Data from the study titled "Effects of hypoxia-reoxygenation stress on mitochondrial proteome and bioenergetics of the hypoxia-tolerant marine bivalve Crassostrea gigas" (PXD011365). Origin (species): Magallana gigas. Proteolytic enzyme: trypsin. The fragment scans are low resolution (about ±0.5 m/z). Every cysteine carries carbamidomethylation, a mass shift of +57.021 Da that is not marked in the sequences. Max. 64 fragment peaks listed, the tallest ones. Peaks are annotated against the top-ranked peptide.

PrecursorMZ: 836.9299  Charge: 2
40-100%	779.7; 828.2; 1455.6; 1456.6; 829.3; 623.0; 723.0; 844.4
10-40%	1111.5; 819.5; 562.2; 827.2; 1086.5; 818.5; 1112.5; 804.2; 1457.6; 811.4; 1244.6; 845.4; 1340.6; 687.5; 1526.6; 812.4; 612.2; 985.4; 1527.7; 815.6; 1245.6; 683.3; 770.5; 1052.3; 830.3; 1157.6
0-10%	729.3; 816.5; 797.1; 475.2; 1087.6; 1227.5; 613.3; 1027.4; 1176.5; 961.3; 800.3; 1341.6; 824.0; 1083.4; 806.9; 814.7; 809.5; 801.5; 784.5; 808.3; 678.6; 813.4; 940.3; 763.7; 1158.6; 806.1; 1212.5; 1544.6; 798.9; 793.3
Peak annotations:
562.2: y5
985.4: y9
1086.5: y10
1157.6: y11
1244.6: y12
623.0: y12^2+
687.5: y13^2+
723.0: y14^2+
779.7: y15^2+
844.4: b8
1111.5: b11
1212.5: b12
1340.6: b13
1455.6: b14
1526.6: b15
763.7: b15^2+
811.4: y8-H2O
1227.5: y12-NH3
770.5: y15-H2O^2+
1083.4: a11
828.2: prec-H2O^2+
845.4: b8 isotope
1087.6: y10 isotope
1112.5: b11 isotope
1158.6: y11 isotope
1245.6: y12 isotope
1341.6: b13 isotope
1456.6: b14 isotope
1527.7: b15 isotope
Top hit: DLAESATRPGITQDAK, 0.99
Modified residues: none | Precursor error: +1.5 ppm